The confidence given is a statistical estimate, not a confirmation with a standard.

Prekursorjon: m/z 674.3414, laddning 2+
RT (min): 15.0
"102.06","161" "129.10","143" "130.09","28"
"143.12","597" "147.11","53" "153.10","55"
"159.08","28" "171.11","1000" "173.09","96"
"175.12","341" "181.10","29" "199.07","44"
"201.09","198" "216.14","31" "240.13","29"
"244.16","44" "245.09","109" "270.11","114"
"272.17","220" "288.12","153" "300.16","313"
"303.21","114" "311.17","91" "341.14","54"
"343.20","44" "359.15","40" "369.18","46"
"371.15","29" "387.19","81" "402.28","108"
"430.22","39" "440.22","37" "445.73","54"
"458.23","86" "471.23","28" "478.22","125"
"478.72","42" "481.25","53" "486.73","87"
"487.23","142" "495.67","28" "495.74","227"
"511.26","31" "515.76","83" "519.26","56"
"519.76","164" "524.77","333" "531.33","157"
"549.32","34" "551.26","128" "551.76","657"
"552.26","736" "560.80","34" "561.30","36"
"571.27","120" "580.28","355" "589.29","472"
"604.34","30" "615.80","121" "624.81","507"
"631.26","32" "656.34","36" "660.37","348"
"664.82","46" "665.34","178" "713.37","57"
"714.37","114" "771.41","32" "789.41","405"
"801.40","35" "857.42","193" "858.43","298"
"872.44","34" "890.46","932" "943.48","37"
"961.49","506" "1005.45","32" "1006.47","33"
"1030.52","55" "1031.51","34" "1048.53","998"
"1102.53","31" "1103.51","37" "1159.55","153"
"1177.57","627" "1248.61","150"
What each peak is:
175.12,y1+ +R
303.21,y2+ +K
402.28,y3+ +V
531.33,y4+ +E
660.37,y5+ +E
789.41,y6+ +E
890.46,y7+ +T
445.73,y7++
961.49,y8+ +A
481.25,y8++
1048.53,y9+ +S
524.77,y9++
1177.57,y10+ +E
589.29,y10++
1248.61,y11+ +A
624.81,y11++
171.11,b2+ +VA
300.16,b3+ +E
387.19,b4+ +S
458.23,b5+ +A
872.44,y7-H2O+
943.48,y8-H2O+
1030.52,y9-H2O+
515.76,y9-H2O++
1159.55,y10-H2O+
580.28,y10-H2O++
615.80,y11-H2O++
153.10,b2-H2O+
369.18,b4-H2O+
440.22,b5-H2O+
143.12,a2+
665.34,precursor-H2O++
159.08,int. SA
173.09,int. AT
201.09,int. AE
270.11,int. AES-H2O
288.12,int. AES
102.06,Imm-E
Putative peptide: VAESATEEEVKR - secure, 99%
Molecular formula: C55H94N16O23
Monoisotopic mass: 1346.6678 Da
Precursor mass error: +0.4 ppm
Bond coverage: 11 of 11
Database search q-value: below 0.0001
Protein: ATP-binding cassette sub-family E member 1 (100124231, A0A7M7H9Z0)
Residues: 341-352
Stretches of unproven order: none

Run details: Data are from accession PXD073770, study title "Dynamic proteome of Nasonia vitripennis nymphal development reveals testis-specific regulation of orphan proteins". Source species: Nasonia vitripennis. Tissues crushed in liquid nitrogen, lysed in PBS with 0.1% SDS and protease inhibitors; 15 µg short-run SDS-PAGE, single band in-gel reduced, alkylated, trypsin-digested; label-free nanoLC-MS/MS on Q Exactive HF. Digestion enzyme: trypsin. Mass spectrometer: Q Exactive HF.